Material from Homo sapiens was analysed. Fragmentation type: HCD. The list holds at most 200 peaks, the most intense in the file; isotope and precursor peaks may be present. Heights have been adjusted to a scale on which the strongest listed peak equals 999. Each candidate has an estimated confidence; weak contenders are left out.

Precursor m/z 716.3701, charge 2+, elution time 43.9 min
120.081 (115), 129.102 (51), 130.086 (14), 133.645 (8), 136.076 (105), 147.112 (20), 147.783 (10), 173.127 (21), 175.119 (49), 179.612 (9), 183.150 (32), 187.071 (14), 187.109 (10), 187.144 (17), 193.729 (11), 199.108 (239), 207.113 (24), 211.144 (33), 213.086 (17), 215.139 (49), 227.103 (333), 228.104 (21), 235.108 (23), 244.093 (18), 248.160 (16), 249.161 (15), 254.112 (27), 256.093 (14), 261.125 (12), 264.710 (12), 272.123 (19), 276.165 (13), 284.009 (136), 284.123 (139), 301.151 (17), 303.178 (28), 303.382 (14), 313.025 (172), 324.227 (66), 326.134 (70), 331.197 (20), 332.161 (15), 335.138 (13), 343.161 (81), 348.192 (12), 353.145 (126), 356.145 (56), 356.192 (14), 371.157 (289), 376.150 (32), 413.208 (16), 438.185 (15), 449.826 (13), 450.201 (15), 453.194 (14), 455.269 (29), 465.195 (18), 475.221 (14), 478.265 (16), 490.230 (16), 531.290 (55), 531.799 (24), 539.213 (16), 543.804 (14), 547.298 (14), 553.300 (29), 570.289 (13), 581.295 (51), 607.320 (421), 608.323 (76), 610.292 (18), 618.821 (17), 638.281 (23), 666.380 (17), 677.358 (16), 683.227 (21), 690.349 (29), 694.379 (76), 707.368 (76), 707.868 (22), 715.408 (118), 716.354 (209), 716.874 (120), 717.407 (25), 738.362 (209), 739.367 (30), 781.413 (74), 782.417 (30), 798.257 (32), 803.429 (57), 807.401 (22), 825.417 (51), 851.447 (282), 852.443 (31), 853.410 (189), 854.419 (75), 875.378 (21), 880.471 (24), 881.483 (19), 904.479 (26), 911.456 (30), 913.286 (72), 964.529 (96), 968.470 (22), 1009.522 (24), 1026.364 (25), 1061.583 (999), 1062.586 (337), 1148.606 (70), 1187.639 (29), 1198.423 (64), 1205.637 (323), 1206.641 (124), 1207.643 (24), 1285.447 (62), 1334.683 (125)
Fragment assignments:
- y9, 1061.583
- y5, 607.320
- y9 isotope, 1062.586
- b2, 227.103
- y11, 1205.637
- b4, 371.157
- y7, 851.447
- a2, 199.108
- y6, 738.362
- b3, 284.123
- b4-18, 353.145
- y12, 1334.683
- y11 isotope, 1206.641
- imm(Y), 136.076
- y8, 964.529
- a4, 343.161
- b7, 694.379
- prec-18^2, 707.368
- y5 isotope, 608.323
- y10, 1148.606
- int PIL, 324.227
- y9^2, 531.290
- b6, 581.295
- b8, 825.417
- y1, 175.119
- int PI, 211.144
- int PI-28, 183.150
- y7 isotope, 852.443
- y6 isotope, 739.367
- a6, 553.300
- int PILM, 455.269
- int AY-28, 207.113
- y11 2nd isotope, 1207.643
- int AY, 235.108
- prec-18^2 isotope, 707.868
- b8-18, 807.401
- b2 isotope, 228.104
- a7, 666.380
- int PAY, 332.161
- b5-18, 450.201
- int EG, 187.071
- y2, 276.165
Proposed peptide: PEGSPILMPAYTR
How sure: confident
Chemical formula: C64H102N16O19S
Precursor mass error: +2.0 ppm
Bonds covered: 10 of 12
Residues the ladder does not order: P9-Y11